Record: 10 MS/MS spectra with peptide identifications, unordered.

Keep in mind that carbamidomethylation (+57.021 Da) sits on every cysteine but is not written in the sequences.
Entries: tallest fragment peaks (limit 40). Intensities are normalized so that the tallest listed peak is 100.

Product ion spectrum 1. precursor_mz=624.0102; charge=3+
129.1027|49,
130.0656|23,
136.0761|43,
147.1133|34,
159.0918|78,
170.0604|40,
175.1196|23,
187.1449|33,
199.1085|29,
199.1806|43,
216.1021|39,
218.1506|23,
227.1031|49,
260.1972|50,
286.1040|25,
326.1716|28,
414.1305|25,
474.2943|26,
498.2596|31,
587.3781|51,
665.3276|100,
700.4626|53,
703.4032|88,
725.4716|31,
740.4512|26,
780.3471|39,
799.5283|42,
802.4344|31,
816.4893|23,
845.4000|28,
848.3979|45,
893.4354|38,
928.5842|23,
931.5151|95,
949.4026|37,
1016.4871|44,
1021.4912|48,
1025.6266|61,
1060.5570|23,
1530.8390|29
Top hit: DKKDEAASPEVIIVDLK [very high, 99%]
PTMs: none
Monoisotopic mass: 1869.0095 Da
Precursor mass error: -0.4 ppm
Protein: Clathrin heavy chain (SMACR_05963, A0A8S8ZQY1)
Protein positions: 42-58
Labelled peaks: y1+ (147.1133); y2+ (260.1972); y4+ (474.2943); y5+ (587.3781); y6+ (700.4626); y7+ (799.5283); y9+ (1025.6266); b8+ (845.4000); y1-H2O+ (129.1027); b2-NH3+ (227.1031); internal PEV (326.1716)

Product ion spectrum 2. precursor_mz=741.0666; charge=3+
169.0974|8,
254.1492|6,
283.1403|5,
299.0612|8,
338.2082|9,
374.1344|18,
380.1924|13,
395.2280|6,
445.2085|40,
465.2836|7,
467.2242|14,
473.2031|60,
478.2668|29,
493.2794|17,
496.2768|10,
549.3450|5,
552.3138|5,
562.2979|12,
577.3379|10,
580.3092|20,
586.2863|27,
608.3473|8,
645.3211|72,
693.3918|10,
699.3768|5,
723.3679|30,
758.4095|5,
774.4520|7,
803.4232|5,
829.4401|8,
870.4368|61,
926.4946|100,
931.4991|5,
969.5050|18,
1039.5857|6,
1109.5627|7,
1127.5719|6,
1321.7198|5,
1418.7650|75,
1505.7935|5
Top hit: QFDVLISPPNALPAIPQDASK [high, 90%]
PTMs: none
Monoisotopic mass: 2220.1790 Da
Precursor mass error: -0.5 ppm
Protein: amidase (SMACR_01628, A0A8S8ZWM5)
Protein positions: 446-466
Labelled peaks: y6+ (645.3211); y7+ (758.4095); y8+ (829.4401); y9+ (926.4946); y10+ (1039.5857); y13+ (1321.7198); y14+ (1418.7650); y15+ (1505.7935); b7+ (803.4232); b3-NH3+ (374.1344); b4-NH3+ (473.2031); b5-NH3+ (586.2863); b6-NH3+ (699.3768); internal PA (169.0974); internal PNA (283.1403); internal PPNA (380.1924); internal ISPP (395.2280); internal PPNAL (493.2794)

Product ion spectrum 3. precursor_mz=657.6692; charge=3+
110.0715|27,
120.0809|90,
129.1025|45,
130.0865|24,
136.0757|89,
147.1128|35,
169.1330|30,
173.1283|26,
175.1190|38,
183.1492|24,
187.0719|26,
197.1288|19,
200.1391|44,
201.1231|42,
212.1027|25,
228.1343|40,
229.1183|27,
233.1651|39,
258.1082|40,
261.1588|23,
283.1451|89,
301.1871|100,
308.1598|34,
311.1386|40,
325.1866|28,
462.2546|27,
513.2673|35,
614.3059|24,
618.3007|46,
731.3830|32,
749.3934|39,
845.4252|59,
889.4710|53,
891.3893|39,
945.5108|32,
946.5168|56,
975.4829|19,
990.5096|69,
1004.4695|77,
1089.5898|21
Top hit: REGFQLNVNDALTPDPGK [high, 90%]
PTMs: none
Monoisotopic mass: 1969.9858 Da
Precursor mass error: +0.0 ppm
Protein: Calcium-transporting ATPase (SMACR_08979, A0A8S8ZCD4)
Protein positions: 13-30
Labelled peaks: y1+ (147.1128); y3+ (301.1871); y5+ (513.2673); b5+ (618.3007); b6+ (731.3830); b7+ (845.4252); y1-H2O+ (129.1025); y1-NH3+ (130.0865); immonium F (120.0809)

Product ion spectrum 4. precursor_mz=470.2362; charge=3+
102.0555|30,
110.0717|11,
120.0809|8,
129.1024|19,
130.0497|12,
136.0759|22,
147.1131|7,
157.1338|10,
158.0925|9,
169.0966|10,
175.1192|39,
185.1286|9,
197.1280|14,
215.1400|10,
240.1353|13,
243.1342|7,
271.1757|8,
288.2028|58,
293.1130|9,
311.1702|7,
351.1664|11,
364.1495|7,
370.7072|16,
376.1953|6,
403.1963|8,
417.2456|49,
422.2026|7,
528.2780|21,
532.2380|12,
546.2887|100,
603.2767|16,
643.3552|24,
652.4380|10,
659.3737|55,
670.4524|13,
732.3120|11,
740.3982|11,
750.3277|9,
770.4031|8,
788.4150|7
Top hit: EKYEAELEEIR [very high, 99%]
PTMs: none
Monoisotopic mass: 1407.6882 Da
Precursor mass error: -1.0 ppm
Protein: Ketol-acid reductoisomerase, mitochondrial (SMACR_03111, A0A8S8ZUD5)
Protein positions: 371-381
Labelled peaks: y1+ (175.1192); y2+ (288.2028); y3+ (417.2456); y4+ (546.2887); y5+ (659.3737); y6+ (788.4150); b6+ (750.3277); y1-NH3+ (158.0925); y2-NH3+ (271.1757); y4-H2O+ (528.2780); y6-H2O+ (770.4031); b2-H2O+ (240.1353); b3-H2O+ (403.1963); b4-H2O+ (532.2380); b5-H2O+ (603.2767); a1+ (102.0555); internal EL-CO (215.1400); internal EL (243.1342); internal YE (293.1130); internal YEA (364.1495); immonium Y (136.0759)

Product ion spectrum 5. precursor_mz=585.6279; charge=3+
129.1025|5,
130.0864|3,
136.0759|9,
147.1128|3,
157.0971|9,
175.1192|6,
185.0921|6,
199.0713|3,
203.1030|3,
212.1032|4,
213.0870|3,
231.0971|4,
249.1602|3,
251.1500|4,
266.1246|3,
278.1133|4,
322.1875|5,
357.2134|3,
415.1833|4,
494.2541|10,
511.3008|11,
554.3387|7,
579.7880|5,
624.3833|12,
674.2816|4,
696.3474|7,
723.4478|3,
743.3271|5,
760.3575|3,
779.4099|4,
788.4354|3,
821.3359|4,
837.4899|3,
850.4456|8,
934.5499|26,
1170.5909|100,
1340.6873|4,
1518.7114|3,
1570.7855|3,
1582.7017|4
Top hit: SPTEYNEPNVLHQVK [very high, 99%]
PTMs: none
Monoisotopic mass: 1753.8635 Da
Precursor mass error: -0.9 ppm
Protein: Myosin-1 (SMACR_05008, A0A8S8ZZM2)
Protein positions: 613-627
Labelled peaks: y1+ (147.1128); y4+ (511.3008); y5+ (624.3833); y6+ (723.4478); y7+ (837.4899); y8+ (934.5499); y11+ (1340.6873); y13+ (1570.7855); b2+ (185.0921); b4+ (415.1833); b7+ (821.3359); y1-H2O+ (129.1025); y1-NH3+ (130.0864); y3-NH3+ (357.2134); b6-H2O+ (674.2816); a2+ (157.0971); immonium Y (136.0759)

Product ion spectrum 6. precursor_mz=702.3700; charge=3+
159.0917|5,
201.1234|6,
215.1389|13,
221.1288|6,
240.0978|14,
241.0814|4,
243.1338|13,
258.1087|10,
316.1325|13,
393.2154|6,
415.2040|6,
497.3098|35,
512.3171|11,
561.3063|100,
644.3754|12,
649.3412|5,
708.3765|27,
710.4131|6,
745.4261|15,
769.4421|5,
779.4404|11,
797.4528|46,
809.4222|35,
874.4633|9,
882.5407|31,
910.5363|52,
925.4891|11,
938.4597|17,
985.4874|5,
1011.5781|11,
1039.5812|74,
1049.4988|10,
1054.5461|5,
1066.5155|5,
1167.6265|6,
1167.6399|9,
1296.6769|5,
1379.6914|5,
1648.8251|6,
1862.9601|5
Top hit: IELRPTSIEQETFPAM(+15.99)VK [very high, 99%]
PTMs: oxidation on M16
Monoisotopic mass: 2104.0874 Da
Precursor mass error: +0.3 ppm
Protein: Mannose-1-phosphate guanyltransferase (SMACR_07928, A0A8S8ZBS7)
Protein positions: 187-204
Labelled peaks: y3+ (393.2154); y5+ (561.3063); y6+ (708.3765); y7+ (809.4222); y8+ (938.4597); y9+ (1066.5155); y16+ (1862.9601); b2+ (243.1338); b4+ (512.3171); b6+ (710.4131); b7+ (797.4528); b8+ (910.5363); b9+ (1039.5812); b10+ (1167.6399); b11+ (1296.6769); y5-CH4SO+ (497.3098); y6-CH4SO+ (644.3754); y7-CH4SO+ (745.4261); y8-CH4SO+ (874.4633); y9-NH3+ (1049.4988); b7-H2O+ (779.4404); b12-H2O+ (1379.6914); a2+ (215.1389); a8+ (882.5407); a9+ (1011.5781); internal SI (201.1234); internal EQ-H2O (240.0978); internal EQ (258.1087); internal PAM(+15.99) (316.1325); internal PAM(+15.99)V (415.2040)

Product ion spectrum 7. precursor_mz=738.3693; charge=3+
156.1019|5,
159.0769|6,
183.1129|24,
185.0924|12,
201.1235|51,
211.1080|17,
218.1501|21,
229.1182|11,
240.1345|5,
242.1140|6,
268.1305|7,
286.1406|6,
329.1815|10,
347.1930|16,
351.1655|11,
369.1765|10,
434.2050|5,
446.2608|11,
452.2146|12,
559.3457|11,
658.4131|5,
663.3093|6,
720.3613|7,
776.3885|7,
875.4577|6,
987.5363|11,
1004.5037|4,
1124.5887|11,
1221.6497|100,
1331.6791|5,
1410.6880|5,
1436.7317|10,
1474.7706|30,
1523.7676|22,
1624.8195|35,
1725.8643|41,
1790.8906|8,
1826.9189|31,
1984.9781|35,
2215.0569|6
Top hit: EVGTTTTSSQPHDDVVLVEAK [very high, 99%]
PTMs: none
Monoisotopic mass: 2212.0859 Da
Precursor mass error: +0.1 ppm
Protein: Major facilitator superfamily (MFS) profile domain-containing protein (SMACR_03079, A0A8S8ZU08)
Protein positions: 17-37
Labelled peaks: y2+ (218.1501); y3+ (347.1930); y4+ (446.2608); y5+ (559.3457); y6+ (658.4131); y9+ (987.5363); y10+ (1124.5887); y11+ (1221.6497); y13+ (1436.7317); y14+ (1523.7676); y15+ (1624.8195); y16+ (1725.8643); y17+ (1826.9189); y19+ (1984.9781); b2+ (229.1182); b3+ (286.1406); y3-H2O+ (329.1815); b2-H2O+ (211.1080); b3-H2O+ (268.1305); b4-H2O+ (369.1765); a2+ (201.1235); internal GT (159.0769); internal PHDDVV (663.3093)

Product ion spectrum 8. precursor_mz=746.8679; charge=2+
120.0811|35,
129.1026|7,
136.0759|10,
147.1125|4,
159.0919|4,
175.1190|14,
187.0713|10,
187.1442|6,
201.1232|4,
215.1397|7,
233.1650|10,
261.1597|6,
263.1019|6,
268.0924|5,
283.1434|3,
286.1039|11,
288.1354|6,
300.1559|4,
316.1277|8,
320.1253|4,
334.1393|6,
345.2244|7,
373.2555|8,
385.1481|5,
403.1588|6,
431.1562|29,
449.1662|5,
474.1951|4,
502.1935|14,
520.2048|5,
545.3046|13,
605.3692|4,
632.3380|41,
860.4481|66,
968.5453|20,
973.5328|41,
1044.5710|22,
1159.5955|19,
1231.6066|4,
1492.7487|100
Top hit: EGFDALDISGDVVR [very high, 99%]
PTMs: none
Monoisotopic mass: 1491.7205 Da
Precursor mass error: +0.5 ppm
Protein: Transport protein USO1 (SMACR_09359, A0A8S8ZFR5)
Protein positions: 868-881
Labelled peaks: y1+ (175.1190); y3+ (373.2555); y5+ (545.3046); y6+ (632.3380); y8+ (860.4481); y9+ (973.5328); y10+ (1044.5710); y11+ (1159.5955); b2+ (187.0713); b3+ (334.1393); b4+ (449.1662); b5+ (520.2048); b3-H2O+ (316.1277); b4-H2O+ (431.1562); b5-H2O+ (502.1935); internal IS (201.1232); internal FD (263.1019); internal DAL (300.1559); internal GFD (320.1253); immonium F (120.0811)

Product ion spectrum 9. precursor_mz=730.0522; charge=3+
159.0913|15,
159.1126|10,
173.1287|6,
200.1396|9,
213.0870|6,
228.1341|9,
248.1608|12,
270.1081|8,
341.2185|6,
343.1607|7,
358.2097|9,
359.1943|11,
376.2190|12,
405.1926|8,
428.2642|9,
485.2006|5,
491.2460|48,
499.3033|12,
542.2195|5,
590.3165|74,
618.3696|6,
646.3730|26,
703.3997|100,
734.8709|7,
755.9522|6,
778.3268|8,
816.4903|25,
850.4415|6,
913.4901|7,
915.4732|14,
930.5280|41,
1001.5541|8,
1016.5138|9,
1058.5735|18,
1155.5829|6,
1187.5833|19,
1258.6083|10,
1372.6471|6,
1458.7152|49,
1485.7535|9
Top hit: KIWAFGPDTNGANLLVDQTK [very high, 99%]
PTMs: none
Monoisotopic mass: 2187.1324 Da
Precursor mass error: +1.1 ppm
Protein: Elongation factor 2 (SMACR_00852, A0A8S9A7J5)
Protein positions: 633-652
Labelled peaks: y2+ (248.1608); y3+ (376.2190); y4+ (491.2460); y5+ (590.3165); y7+ (816.4903); y8+ (930.5280); y9+ (1001.5541); y10+ (1058.5735); b3+ (428.2642); b4+ (499.3033); b5+ (646.3730); b6+ (703.3997); b8+ (915.4732); b9+ (1016.5138); b11+ (1187.5833); b12+ (1258.6083); b13+ (1372.6471); b14+ (1485.7535); y3-H2O+ (358.2097); y3-NH3+ (359.1943); y8-NH3+ (913.4901); y11-NH3+ (1155.5829); b14-NH3++ (734.8709); internal NL-CO (200.1396); internal PD (213.0870); internal NL (228.1341); internal GPD (270.1081); internal NLL (341.2185); internal VDQ (343.1607); internal WAF (405.1926); internal PDTNG (485.2006); immonium W (159.0913)

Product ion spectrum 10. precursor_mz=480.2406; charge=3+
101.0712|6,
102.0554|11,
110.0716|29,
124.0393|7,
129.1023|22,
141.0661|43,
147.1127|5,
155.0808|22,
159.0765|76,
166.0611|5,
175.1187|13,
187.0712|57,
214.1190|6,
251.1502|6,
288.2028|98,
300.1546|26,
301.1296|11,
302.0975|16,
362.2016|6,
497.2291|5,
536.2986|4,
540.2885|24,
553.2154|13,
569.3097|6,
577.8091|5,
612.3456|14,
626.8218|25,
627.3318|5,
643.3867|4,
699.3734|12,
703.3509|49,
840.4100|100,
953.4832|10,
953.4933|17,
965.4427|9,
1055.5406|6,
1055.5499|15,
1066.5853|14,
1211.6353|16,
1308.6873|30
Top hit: GEDALIHYHDLR [very high, 99%]
PTMs: none
Monoisotopic mass: 1437.7001 Da
Precursor mass error: -0.1 ppm
Protein: Major facilitator superfamily (MFS) profile domain-containing protein (SMACR_08346, A0A8S8ZNA1)
Protein positions: 285-296
Labelled peaks: y1+ (175.1187); y2+ (288.2028); y4+ (540.2885); y5+ (703.3509); y6+ (840.4100); y7+ (953.4933); y8+ (1066.5853); y9++ (569.3097); y10++ (626.8218); b2+ (187.0712); b3+ (302.0975); a2+ (159.0765); internal IH (251.1502); internal DAL (300.1546); internal HY (301.1296); internal HYHD (553.2154); immonium E (102.0554); immonium H (110.0716)

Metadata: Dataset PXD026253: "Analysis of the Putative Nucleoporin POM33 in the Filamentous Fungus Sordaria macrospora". The analysed material came from Sordaria macrospora. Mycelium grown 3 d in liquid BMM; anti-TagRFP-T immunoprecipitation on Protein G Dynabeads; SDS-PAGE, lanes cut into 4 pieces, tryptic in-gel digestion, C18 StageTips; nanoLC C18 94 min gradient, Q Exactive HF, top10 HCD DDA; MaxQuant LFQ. The peptides come from proteins digested with trypsin. These spectra were measured on Q Exactive HF. Fragment peaks have been charge-reduced to 1+ wherever their charge could be determined.